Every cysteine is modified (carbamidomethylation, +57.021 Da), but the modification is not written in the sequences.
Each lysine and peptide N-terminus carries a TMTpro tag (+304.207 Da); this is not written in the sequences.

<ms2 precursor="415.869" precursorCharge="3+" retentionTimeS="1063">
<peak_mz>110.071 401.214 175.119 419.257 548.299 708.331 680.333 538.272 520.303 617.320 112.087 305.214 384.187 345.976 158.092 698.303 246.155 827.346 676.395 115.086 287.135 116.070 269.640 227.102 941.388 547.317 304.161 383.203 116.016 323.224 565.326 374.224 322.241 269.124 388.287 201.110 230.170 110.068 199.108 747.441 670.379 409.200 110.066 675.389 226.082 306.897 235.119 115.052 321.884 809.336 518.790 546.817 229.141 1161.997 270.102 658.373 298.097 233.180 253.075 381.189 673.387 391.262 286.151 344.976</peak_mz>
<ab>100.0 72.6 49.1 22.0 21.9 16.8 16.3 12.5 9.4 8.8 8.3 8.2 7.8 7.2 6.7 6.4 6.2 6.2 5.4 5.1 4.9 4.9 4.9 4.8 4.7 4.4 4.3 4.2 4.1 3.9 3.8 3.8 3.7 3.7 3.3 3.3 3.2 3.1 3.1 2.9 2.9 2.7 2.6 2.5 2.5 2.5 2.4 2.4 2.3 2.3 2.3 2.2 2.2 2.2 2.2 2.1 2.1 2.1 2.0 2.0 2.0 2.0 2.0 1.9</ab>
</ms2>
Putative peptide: NECHPER
Certainty: 99%
Modifications: only the fixed ones
Formula: C44[13C]7H81N15[15N]2O17S
Cleavages seen: 6 of 6
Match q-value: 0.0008
From protein: Vitamin K-dependent protein Z (PROZ, P22891)
Taxon: Homo sapiens
Order taken from the database: none
Ions assigned:
y1: 175.119
y2: 304.161
y3: 401.214
y3++: 201.110
y4: 538.272
y4++: 269.640
y5: 698.303
y6: 827.346
b1: 419.257
b2: 548.299
b3: 708.331
y1-NH3: 158.092
y2-H2O: 286.151
y2-NH3: 287.135
y3-H2O: 383.203
y3-NH3: 384.187
y6-H2O: 809.336
a1: 391.262
a2: 520.303
a3: 680.333
internal PE-CO: 199.108
internal PE: 227.102
internal HP: 235.119
internal CH-CO: 270.102
internal CH: 298.097
imm(H): 110.071
imm(R-NH3): 112.087
intact tag: 305.214

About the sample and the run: The biological material was derived from Homo sapiens. The protease here was trypsin. Tandem mass spectra were obtained on Orbitrap Exploris 480 by means of HCD fragmentation.